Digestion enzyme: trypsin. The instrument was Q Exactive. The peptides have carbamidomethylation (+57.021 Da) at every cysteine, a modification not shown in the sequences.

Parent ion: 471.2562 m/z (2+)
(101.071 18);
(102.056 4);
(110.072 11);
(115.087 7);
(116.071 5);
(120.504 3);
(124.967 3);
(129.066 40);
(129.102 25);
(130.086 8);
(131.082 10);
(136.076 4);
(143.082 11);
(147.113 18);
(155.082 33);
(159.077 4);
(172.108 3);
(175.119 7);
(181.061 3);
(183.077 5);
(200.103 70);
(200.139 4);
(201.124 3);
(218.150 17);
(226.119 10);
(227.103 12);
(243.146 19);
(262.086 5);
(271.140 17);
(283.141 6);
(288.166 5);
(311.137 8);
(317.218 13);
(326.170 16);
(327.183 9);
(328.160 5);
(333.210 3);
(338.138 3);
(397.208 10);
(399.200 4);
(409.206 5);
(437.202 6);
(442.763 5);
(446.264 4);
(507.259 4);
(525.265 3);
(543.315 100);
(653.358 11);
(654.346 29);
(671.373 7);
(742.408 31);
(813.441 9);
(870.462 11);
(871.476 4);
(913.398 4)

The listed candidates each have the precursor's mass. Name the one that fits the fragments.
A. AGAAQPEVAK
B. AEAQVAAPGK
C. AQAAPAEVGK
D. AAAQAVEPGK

The answer is A.

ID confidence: 99%
Annotation:
* 147.11 = y1
* 218.15 = y2
* 317.22 = y3
* 446.26 = y4
* 543.32 = y5
* 671.37 = y6
* 742.41 = y7
* 813.44 = y8
* 870.46 = y9
* 129.07 = b2
* 200.10 = b3
* 271.14 = b4
* 399.20 = b5
* 129.10 = y1-H2O
* 130.09 = y1-NH3
* 200.14 = y2-H2O
* 201.12 = y2-NH3
* 653.36 = y6-H2O
* 654.35 = y6-NH3
* 327.18 = y6-H2O++
* 101.07 = a2
* 172.11 = a3
* 243.15 = a4
* 115.09 = internal-AA-CO
* 143.08 = internal-AA
* 226.12 = internal-QP
* 227.10 = internal-PE
* 326.17 = internal-PEV
* 328.16 = internal-GAAQ
* 397.21 = internal-PEVA
* 102.06 = Imm-E